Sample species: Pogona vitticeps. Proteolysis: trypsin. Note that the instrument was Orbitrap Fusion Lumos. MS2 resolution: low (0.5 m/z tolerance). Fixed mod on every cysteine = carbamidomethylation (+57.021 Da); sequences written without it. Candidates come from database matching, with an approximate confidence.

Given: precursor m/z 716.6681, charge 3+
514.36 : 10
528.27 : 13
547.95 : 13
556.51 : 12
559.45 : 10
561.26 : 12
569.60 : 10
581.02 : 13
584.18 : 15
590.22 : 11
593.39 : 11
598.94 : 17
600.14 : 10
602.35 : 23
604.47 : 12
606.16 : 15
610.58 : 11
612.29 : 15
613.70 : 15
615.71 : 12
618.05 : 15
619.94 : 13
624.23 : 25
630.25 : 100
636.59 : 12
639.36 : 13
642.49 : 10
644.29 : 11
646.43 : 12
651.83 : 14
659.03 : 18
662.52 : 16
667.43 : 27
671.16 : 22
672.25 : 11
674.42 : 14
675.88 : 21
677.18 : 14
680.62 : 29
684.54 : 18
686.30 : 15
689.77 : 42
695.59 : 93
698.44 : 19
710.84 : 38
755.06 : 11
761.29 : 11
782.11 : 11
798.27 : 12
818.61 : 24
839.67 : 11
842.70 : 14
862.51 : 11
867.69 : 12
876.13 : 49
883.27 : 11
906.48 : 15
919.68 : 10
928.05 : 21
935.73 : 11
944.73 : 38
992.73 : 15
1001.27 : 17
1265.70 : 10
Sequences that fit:
1) M[Oxidation]LHDNQQGSSQPRQSGSFK (0.99)
Molecular formula: C87H138N30O32S | Calculated monoisotopic mass: 2146.9814 Da | Matched intensity: 30% | Cleavages seen: 8 of 18 | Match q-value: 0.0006 | Source protein: PDZ and LIM domain protein 3 (PDLIM3, A0A6J0UD35) | Position in protein: 236-254 | Protein's organism: Pogona vitticeps
Peak labels:
  514.36 b9++
  561.26 y10++
  630.25 y17+++
  710.84 p-H2O+++
  761.29 y14++
  818.61 y15++
  876.13 y16++
  883.27 b7
  906.48 y8
  928.05 b17++
  944.73 y17++
  1001.27 y18++ or b18++
  1265.70 y12